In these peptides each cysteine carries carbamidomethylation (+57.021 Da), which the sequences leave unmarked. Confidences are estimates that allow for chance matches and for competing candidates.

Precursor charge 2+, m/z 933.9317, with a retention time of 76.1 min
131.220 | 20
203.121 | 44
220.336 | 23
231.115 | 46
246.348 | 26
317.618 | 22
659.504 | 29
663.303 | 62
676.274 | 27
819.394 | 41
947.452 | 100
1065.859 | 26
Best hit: MVGESTESVGAGVGGGSSGNK - low, 60% or something else - low, 40%
Assigned peaks: y12 947.45 | y8 663.30 | b2 231.12 | a2 203.12 | y10 819.39

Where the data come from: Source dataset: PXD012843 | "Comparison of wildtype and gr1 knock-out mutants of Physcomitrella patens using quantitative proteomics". The sample material stems from Physcomitrium patens. The sample was digested using trypsin. The fragmentation method was HCD, and the measurements were made on Q Exactive.